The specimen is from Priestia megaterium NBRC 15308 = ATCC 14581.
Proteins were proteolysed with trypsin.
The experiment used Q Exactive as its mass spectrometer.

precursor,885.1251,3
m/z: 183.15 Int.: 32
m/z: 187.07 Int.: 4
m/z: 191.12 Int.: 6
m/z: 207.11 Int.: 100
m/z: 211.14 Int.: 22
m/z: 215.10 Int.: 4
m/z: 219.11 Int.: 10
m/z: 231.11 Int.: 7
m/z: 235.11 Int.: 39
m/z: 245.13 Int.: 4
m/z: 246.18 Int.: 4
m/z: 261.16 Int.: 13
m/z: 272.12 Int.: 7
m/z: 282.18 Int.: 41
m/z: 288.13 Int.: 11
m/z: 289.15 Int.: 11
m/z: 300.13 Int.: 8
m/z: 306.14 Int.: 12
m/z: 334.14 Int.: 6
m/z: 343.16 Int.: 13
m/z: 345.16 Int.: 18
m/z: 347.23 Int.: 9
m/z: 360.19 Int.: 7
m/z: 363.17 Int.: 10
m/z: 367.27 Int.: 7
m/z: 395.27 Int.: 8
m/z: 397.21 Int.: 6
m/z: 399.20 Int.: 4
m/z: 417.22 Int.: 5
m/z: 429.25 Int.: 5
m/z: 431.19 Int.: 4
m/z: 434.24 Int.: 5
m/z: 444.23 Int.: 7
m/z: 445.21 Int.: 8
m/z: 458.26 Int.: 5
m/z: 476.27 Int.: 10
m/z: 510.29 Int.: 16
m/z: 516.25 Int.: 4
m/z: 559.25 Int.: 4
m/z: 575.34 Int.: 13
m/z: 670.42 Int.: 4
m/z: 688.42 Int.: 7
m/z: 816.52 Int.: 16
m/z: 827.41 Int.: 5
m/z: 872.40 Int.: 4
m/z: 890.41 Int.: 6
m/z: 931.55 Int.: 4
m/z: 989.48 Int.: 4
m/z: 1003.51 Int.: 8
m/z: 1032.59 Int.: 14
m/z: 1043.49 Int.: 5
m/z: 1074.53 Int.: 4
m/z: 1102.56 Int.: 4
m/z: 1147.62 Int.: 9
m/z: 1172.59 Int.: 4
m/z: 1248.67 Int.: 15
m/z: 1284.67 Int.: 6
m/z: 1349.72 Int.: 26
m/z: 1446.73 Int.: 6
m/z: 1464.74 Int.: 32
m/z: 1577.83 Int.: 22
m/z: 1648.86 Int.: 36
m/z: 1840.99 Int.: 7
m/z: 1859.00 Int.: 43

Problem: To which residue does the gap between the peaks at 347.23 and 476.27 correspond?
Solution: A difference of 129.04 is observed; it matches glutamate (E), residue mass 129.04.

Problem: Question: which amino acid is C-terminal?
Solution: Lysine, symbol K.

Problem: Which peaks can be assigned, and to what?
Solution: 246.18: y2 +VK | 347.23: y3 +T | 476.27: y4 +E | 575.34: y5 +V | 688.42: y6 +I | 816.52: y7 +K | 931.55: y8 +D | 1032.59: y9 +T | 1147.62: y10 +D | 1248.67: y11 +T | 1349.72: y12 +T | 1464.74: y13 +D | 1577.83: y14 +L | 1648.86: y15 +A | 1859.00: y17 +PI | 235.11: b2 +SF | 306.14: b3 +A | 363.17: b4 +G | 458.26: y4-18 | 670.42: y6-18 | 1446.73: y13-18 | 1840.99: y17-18 | 288.13: b3-18 | 345.16: b4-18 | 444.23: b5-18 | 559.25: b6-18 | 207.11: a2 | 183.15: internal-PI-28 | 187.07: internal-DA | 191.12: internal-FA-28 | 211.14: internal-PI | 215.10: internal-VD | 219.11: internal-FA | 245.13: internal-FP | 272.12: internal-GVD | 282.18: internal-PIA | 334.14: internal-DAF | 343.16: internal-AGVD | 395.27: internal-PIAL | 429.25: internal-AFPI | 431.19: internal-DAFP | 510.29: internal-PIALD

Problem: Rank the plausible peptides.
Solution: SFAGVDAFPIALDTTDTDKIVETVK (confidence 99%)